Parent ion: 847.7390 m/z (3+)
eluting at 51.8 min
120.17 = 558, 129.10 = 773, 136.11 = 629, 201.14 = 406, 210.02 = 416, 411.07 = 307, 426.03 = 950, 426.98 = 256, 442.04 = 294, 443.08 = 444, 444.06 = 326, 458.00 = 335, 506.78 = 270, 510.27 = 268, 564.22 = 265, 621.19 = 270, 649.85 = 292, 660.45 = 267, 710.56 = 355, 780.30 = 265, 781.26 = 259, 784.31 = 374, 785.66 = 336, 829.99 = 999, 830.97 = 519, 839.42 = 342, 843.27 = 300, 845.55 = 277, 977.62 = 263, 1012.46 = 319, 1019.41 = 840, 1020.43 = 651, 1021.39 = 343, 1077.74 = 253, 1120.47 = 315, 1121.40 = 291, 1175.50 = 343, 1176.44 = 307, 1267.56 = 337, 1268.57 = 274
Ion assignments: 564.22 is y6, 1019.41 is y10, 510.27 is y10++, 1120.47 is y11 +T, 1267.56 is y12 +F, 1012.46 is b10, 506.78 is b10++, 1175.50 is b11 +Y, 129.10 is y1-H2O, 201.14 is a2, 120.17 is F immonium, 136.11 is Y immonium, 1020.43 is y10 M+1, 1176.44 is b11 M+1, 1268.57 is y12 M+1
Top hit: VEKPTADAEAYVFTPNMICAGGEK
Chance of being right: 0.90
Mods: none
Molecular formula: C111H173N27O37S2
Calculated mass: 2540.1927 Da
Intensity explained: 41%
Backbone bonds with an ion: 6 of 23
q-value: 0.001
Taxon: Homo sapiens
Residues the ladder does not order: V1-A10, P15-I18, C19-K24

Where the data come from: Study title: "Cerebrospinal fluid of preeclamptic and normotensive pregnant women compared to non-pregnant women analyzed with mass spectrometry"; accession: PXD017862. Sampled organism(s): Homo sapiens. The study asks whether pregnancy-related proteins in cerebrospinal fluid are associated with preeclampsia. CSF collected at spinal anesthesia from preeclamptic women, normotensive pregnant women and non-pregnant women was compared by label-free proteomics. Recorded for this sample: material: cerebrospinal fluid. The proteins had been digested by trypsin. Run on Orbitrap Fusion Lumos, fragmented with HCD. Fragment m/z values are accurate only to about 0.5.